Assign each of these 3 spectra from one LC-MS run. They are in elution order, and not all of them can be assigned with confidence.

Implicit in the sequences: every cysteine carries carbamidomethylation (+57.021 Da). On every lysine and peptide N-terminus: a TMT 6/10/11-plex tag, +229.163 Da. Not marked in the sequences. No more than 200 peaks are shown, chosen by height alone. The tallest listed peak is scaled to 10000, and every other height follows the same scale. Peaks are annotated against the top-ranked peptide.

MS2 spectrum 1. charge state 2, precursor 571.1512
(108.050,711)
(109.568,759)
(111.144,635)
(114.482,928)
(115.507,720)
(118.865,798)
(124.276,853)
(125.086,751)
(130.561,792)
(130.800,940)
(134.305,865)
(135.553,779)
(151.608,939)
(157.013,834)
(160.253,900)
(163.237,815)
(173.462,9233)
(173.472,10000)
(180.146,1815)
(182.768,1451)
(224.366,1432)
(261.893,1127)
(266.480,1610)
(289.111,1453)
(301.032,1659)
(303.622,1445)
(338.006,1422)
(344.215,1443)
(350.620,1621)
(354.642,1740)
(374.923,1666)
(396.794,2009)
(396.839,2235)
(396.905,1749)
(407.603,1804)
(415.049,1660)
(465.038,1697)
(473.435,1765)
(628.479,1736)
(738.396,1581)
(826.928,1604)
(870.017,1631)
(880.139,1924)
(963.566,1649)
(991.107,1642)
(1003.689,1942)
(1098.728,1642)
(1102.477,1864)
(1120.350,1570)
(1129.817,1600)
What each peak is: none
Putative peptide: no confident match
Observed mass: 1140.288 Da

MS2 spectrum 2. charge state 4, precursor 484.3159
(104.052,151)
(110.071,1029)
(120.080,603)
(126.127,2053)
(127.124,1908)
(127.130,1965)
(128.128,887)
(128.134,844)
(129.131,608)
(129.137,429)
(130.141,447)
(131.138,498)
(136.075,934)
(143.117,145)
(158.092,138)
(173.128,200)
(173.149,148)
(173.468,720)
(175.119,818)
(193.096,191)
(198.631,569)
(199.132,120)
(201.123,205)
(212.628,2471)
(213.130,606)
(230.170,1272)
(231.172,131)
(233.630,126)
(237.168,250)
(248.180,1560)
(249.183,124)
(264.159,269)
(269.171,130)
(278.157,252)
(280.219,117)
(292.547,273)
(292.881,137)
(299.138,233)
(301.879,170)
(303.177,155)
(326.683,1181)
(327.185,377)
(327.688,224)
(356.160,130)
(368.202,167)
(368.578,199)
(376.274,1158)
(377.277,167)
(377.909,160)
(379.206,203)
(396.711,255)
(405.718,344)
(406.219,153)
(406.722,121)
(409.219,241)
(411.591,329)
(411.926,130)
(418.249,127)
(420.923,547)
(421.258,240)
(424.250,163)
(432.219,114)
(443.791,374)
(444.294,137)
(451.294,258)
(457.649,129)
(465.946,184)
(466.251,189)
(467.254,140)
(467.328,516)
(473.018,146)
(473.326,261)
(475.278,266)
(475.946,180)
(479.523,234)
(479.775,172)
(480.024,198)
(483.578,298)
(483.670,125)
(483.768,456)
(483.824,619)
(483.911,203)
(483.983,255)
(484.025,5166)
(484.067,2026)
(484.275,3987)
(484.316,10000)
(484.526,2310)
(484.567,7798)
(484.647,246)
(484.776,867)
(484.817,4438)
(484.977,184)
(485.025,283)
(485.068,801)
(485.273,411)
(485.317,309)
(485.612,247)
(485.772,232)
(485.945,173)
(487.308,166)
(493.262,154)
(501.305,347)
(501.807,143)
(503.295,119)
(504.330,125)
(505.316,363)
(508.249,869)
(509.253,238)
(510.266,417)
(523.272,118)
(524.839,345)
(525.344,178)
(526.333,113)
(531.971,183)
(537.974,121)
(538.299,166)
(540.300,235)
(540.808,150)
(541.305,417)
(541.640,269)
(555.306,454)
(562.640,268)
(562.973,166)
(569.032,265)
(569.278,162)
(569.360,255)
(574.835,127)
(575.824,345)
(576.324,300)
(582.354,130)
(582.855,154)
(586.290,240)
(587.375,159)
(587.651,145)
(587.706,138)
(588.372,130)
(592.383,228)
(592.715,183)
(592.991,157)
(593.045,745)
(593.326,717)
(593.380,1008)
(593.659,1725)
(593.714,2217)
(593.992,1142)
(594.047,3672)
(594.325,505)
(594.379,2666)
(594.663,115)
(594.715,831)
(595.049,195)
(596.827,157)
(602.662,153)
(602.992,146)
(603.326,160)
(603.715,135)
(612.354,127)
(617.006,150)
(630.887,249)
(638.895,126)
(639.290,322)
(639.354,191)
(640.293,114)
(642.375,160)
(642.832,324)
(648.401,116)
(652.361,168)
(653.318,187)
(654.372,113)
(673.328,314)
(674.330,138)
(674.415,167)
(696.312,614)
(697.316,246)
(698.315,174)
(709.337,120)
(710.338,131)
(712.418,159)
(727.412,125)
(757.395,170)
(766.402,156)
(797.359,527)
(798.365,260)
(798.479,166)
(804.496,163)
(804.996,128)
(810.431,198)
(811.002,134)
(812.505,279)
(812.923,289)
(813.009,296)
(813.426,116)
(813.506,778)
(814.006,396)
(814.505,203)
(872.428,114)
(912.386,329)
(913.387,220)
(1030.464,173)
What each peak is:
126.13,reporter
127.12,reporter
127.13,reporter
128.13,reporter
128.13,reporter
129.13,reporter
129.14,reporter
130.14,reporter
131.14,reporter
230.17,cleaved tag
231.17,cleaved tag+i
376.27,y1
377.28,y1+i
443.79,b4^2
444.29,b4^2+i
467.33,y4^2
484.32,parent^4
484.57,parent^4+i
484.82,parent^4+2i
485.07,parent^4+3i
501.31,b5^2
501.81,b5^2+i
524.84,y5^2
525.34,y5^2+i
582.35,y6^2
582.86,y6^2+i
638.90,y7^2
674.42,y8^2
Putative peptide: KALDDSLKK (50%)
Observed mass: 1933.234 Da

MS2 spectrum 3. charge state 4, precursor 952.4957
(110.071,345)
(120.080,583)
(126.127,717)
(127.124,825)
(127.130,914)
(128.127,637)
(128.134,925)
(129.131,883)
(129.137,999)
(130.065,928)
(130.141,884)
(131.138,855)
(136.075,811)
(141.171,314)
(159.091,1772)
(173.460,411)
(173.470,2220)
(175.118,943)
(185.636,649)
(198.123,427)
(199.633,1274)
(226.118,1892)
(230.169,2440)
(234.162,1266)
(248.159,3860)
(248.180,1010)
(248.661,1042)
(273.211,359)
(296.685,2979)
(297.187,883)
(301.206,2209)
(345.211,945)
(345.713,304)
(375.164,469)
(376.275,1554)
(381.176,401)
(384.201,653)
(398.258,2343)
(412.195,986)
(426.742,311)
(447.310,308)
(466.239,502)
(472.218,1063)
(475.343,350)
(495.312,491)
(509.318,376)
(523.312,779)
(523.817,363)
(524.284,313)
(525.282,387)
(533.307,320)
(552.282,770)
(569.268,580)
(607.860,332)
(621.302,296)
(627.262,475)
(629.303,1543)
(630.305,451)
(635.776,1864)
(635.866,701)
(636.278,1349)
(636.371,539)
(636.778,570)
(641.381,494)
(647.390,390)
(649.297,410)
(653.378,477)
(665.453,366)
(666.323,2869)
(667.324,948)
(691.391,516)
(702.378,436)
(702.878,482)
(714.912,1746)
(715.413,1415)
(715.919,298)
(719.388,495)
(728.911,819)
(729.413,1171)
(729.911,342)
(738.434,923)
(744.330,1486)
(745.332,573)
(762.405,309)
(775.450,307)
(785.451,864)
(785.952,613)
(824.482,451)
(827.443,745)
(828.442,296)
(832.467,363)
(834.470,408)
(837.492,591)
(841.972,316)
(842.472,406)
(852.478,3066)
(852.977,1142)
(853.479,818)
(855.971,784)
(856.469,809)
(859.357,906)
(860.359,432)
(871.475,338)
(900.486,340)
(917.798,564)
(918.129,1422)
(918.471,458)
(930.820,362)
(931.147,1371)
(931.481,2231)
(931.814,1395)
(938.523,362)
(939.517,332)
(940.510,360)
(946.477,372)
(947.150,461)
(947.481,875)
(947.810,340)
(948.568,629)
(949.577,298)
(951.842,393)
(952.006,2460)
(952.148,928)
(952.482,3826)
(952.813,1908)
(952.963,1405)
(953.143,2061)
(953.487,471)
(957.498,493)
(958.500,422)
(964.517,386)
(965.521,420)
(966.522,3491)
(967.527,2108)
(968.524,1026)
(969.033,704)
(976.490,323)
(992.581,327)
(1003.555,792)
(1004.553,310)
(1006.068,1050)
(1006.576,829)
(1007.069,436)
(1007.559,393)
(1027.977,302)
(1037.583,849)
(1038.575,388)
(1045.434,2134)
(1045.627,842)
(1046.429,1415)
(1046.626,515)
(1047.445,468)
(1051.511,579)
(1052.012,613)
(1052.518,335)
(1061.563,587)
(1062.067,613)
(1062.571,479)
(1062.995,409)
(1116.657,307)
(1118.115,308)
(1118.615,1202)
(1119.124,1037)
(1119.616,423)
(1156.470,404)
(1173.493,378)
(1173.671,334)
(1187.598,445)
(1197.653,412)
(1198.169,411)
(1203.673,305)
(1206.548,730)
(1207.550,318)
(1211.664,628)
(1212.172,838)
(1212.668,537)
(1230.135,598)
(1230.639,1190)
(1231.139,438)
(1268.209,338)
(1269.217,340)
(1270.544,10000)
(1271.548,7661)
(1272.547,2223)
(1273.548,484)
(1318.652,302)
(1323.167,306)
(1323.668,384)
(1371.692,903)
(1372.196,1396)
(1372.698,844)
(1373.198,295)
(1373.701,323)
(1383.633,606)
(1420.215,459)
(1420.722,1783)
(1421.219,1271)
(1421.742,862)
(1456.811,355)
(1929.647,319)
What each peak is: none
Putative peptide: no confident match
Observed mass: 3805.954 Da

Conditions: The sample comes from Thermochaetoides thermophila. Conditions of this sample: strain: CGMCC 3.17990; material: mycelium; medium: CCM medium; time: 3 days growth; temperature: 30, 50 and 55 °C mixed in one TMT set; fraction: 14. Protein digestion was performed with trypsin. Note that the data were acquired on Q Exactive Plus with HCD fragmentation.